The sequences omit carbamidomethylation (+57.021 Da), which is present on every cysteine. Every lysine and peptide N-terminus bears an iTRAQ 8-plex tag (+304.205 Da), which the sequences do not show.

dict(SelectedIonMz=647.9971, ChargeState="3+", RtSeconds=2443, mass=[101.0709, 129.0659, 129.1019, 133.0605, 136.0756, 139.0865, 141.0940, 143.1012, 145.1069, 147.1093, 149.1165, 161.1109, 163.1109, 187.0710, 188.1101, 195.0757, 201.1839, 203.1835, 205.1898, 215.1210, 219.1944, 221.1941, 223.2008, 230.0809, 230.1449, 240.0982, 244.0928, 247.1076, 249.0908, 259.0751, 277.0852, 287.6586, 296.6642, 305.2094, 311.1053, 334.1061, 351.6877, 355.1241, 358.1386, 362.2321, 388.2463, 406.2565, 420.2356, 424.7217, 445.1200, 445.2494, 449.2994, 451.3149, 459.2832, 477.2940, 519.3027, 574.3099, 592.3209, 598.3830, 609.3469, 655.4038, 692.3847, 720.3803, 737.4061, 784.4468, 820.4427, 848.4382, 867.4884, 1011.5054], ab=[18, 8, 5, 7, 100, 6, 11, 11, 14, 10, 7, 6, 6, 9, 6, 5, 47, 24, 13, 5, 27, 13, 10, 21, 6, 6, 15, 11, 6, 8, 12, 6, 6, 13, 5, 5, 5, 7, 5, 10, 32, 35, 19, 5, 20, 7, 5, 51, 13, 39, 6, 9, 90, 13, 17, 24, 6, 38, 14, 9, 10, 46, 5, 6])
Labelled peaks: [(451.31, "y1"), (598.38, "y2"), (655.40, "y3"), (784.45, "y4"), (406.26, "b1"), (477.29, "b2"), (592.32, "b3"), (720.38, "b4"), (848.44, "b5"), (1011.51, "b6"), (867.49, "y5-CH4SO"), (459.28, "b2-H2O"), (574.31, "b3-H2O"), (449.30, "a2"), (692.38, "a4"), (820.44, "a5"), (187.07, "int AD"), (244.09, "int DQ"), (249.09, "int M[Oxidation]E-CO"), (259.08, "int M[Oxidation]E-H2O"), (277.09, "int M[Oxidation]E"), (311.11, "int YM[Oxidation]"), (334.11, "int M[Oxidation]EG"), (101.07, "imm Q"), (136.08, "imm Y"), (305.21, "whole tag")]
Best candidate: TADQQYM[Oxidation]EGFK
Est. probability: 99%
Mods: oxidation on M7; Calculated monoisotopic mass: 1940.9763 Da; Explained intensity: 57%; Backbone bonds with an ion: 10 of 10; From protein: Hsp90 co-chaperone Cdc37 (Cdc37, Q63692); Location: 244-254; Precursor neutral mass: 1940.969 Da

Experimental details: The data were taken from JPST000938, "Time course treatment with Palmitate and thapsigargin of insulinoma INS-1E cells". Source organism: Rattus rattus. Rat INS-1E insulinoma cells were treated with palmitate or thapsigargin over a time course (0, 4, 16, 24 h) in biological duplicate, each set labelled with iTRAQ 8-plex. The study maps the beta-cell proteome response to lipotoxicity and ER stress. Experimental condition: material: INS-1E insulinoma cells; strain: INS-1E. enzyme=trypsin. MS instrument: LTQ Orbitrap Velos | fragmentation: HCD.